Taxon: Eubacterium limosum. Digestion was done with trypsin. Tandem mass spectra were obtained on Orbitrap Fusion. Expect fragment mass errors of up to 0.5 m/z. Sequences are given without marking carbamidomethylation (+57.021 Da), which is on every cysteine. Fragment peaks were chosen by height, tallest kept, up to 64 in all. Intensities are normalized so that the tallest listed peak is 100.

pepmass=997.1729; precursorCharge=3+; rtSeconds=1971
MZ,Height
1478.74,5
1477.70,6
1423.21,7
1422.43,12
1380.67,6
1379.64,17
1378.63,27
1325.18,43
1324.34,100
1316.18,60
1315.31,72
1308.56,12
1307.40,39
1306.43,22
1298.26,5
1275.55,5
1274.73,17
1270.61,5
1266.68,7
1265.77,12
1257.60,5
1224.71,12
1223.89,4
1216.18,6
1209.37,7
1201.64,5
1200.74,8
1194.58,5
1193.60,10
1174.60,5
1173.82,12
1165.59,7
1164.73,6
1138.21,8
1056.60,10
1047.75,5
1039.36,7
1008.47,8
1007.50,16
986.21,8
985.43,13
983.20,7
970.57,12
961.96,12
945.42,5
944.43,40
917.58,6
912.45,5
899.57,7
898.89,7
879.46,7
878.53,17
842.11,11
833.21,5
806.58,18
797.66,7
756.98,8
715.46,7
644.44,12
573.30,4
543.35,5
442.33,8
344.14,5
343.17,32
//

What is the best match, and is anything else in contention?
ALEMKPLETQENQVANWEYATTVPVK
Match probability: 99%

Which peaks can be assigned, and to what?
343.17  y3
442.33  y4
543.35  y5
573.30  b5
644.44  y6
715.46  y7
756.98  b13^2
806.58  b14^2
842.11  b15^2
878.53  y8
879.46  y8 iso1
898.89  b16^2
912.45  b8
985.43  a9
1007.50  y9
1008.47  y9 iso1
1056.60  b18^2
1138.21  b19^2
1173.82  b20^2
1193.60  y10
1194.58  y10 iso1
1265.77  b22-H2O^2
1270.61  b11
1274.73  b22^2
1315.31  b23-H2O^2
1324.34  b23^2
1378.63  y12
1379.64  y12 iso1
1422.43  b25^2
1477.70  y13
1478.74  y13 iso1

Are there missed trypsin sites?
Missed cleavages: none.